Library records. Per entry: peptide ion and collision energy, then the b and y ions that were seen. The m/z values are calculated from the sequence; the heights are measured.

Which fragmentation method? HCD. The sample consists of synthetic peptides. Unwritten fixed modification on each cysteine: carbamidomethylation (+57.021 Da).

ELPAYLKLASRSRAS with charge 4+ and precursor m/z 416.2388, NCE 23
473.940 : 1000 y_13³⁺
441.589 : 98 y_12³⁺
626.362 : 53 y_11²⁺
417.910 : 32 y_11³⁺
661.881 : 30 y_12²⁺
488.288 : 22 y_9²⁺
544.830 : 21 y_10²⁺
424.241 : 18 y_8²⁺
243.134 : 13 b_2
363.556 : 9 y_10³⁺
367.699 : 8 y_7²⁺
511.635 : 6 y_14³⁺
411.224 : 4 b_4
283.163 : 4 y_8³⁺
106.050 : 3 y_1
325.861 : 1 y_9³⁺

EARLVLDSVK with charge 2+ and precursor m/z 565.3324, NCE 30
797.452 : 1000 b_7
147.113 : 941 y_1
884.484 : 799 b_8
983.552 : 751 b_9
333.213 : 645 y_3
500.811 : 536 y_9²⁺
246.181 : 169 y_2
569.341 : 142 b_5
561.324 : 139 y_5
682.425 : 126 b_6
448.240 : 96 y_4
773.477 : 89 y_7
442.745 : 87 b_8²⁺
357.188 : 53 b_3
660.393 : 48 y_6
399.229 : 40 b_7²⁺

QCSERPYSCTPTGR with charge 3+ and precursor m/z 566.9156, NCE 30
705.825 : 1000 y_12²⁺
430.241 : 868 y_4
785.840 : 270 y_13²⁺
531.289 : 242 y_5
215.624 : 178 y_4²⁺
597.788 : 159 y_10²⁺
662.309 : 153 y_11²⁺
691.319 : 152 y_6
778.351 : 114 y_7
175.119 : 95 y_1
1038.467 : 61 y_9
333.188 : 58 y_3
289.096 : 49 b_2
941.415 : 37 y_8
266.148 : 36 y_5²⁺
519.737 : 34 y_9²⁺
232.140 : 21 y_2
921.388 : 17 b_7
346.163 : 11 y_6²⁺

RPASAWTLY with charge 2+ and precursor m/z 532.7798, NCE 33
770.394 : 1000 b_7
182.081 : 672 y_1
883.478 : 407 b_8
669.347 : 336 b_6
295.165 : 266 y_2
483.267 : 172 b_5
385.701 : 89 b_7²⁺
335.177 : 43 b_6²⁺
412.230 : 28 b_4
442.243 : 20 b_8²⁺
254.161 : 12 b_2
325.198 : 11 b_3
396.213 : 8 y_3
582.292 : 7 y_4
653.329 : 5 y_5